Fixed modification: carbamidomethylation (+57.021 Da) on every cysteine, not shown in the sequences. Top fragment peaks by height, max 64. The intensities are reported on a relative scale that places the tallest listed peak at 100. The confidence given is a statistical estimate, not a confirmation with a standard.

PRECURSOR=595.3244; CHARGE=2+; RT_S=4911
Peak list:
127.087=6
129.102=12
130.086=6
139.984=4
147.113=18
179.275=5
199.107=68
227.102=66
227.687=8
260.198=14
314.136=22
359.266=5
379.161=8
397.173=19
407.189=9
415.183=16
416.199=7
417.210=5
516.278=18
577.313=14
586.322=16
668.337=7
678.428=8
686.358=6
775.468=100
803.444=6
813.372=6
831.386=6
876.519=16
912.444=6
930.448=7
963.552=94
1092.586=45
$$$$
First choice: PESTPFTAVLK
Conf.: 99%
Modified residues: none
Molecular formula: C55H88N12O17
Error: -4.0 ppm
Matched intensity: 88%
Backbone bonds with an ion: 8 of 10
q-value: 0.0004
Protein: Ubiquitin-fold modifier 1 (UFM1, P61960)
Residues: 24-34
Protein's organism: Homo sapiens
Termini: one end was not made by the enzyme
Stretches of unproven order: F6-A8
Explained peaks:
- 775.468: y7
- 963.552: y9
- 199.107: a2
- 227.102: b2
- 1092.586: y10
- 314.136: b3
- 397.173: b4-H2O
- 516.278: int(PFTAV)
- 147.113: y1
- 586.322: prec-H2O++
- 876.519: y8
- 415.183: b4
- 260.198: y2
- 129.102: y1-H2O
- 678.428: y6
- 930.448: b9
- 130.086: y1-NH3
- 813.372: b8-H2O
- 912.444: b9-H2O
- 831.386: b8
- 417.210: int(PFTA)
- 359.266: y3

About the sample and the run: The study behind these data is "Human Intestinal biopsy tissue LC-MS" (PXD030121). Species: Homo sapiens. Conditions of this sample: material: colon biopsy tissue; clinical group: severe ulcerative colitis; treatment: none (no infliximab history). Protein cleavage by trypsin. Data were collected with HCD fragmentation on Orbitrap Exploris 480.